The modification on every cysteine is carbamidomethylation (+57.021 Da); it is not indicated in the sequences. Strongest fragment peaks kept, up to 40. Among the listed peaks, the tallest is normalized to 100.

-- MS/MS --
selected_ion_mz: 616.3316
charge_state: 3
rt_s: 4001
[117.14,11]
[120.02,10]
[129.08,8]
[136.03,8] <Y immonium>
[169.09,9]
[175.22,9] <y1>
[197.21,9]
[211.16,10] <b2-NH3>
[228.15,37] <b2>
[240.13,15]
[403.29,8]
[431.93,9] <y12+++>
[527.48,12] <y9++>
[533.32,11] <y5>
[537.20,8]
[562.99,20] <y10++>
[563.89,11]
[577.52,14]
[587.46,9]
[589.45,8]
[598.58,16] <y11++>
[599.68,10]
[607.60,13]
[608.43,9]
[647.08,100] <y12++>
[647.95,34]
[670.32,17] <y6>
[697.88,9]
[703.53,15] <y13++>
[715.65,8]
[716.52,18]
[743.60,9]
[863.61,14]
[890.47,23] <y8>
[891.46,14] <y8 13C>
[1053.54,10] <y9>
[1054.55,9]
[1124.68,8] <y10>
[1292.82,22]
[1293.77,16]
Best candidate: VQLTLPAAYGYHASLSR 99%
Modifications: none | Molecular formula: C84H131N23O24 | Calculated mass: 1845.9737 Da | Matched intensity: 52% | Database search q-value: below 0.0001 | Organism: Toxoplasma gondii | Precursor neutral mass: 1845.973 Da

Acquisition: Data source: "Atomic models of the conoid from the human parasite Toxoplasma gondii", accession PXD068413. Sample origin: Toxoplasma gondii. Digested with trypsin. Instrument = Orbitrap Eclipse. Low-resolution MS/MS; allow 0.5 m/z on fragment masses.